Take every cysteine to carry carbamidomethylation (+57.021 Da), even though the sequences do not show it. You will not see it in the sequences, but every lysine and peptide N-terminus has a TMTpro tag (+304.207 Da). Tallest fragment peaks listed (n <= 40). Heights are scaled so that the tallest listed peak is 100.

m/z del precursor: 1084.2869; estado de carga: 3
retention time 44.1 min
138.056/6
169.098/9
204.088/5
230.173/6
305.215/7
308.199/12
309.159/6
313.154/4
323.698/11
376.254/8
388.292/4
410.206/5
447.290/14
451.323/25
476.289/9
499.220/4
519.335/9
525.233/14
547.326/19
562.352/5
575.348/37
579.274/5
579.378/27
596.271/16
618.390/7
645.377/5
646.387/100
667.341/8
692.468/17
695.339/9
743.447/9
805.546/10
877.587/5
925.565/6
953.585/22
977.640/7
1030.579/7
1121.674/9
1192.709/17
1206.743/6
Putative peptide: AAQAPPLPAAPPNTDAVASTQTALLQK
Conf.: near certain, 99%
Calculated mass: 3249.8218 Da; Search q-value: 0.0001; Neutral mass: 3249.839 Da
Peak labels:
646.387	b4
575.348	b3
579.378	y2
451.323	y1
953.585	b7
547.326	internal-PPLPAA
1192.709	b10
692.468	y3
596.271	internal-PPNTDA
447.290	b2
525.233	internal-PPNTD
308.199	internal-PPL
805.546	y4
743.447	b5
169.098	internal-AP
476.289	internal-PPLPA
1121.674	b9
376.254	b1
977.640	y6
618.390	a4
305.215	intact tag
1206.743	y8
309.159	internal-PPN
410.206	internal-PPNT
562.352	y2-NH3
499.220	internal-PNTDA
313.154	internal-PNT

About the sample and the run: Sampled organism(s): Mus musculus. Sample details: material: medial prefrontal cortex. enzyme=trypsin. Data were collected on Orbitrap Fusion Lumos.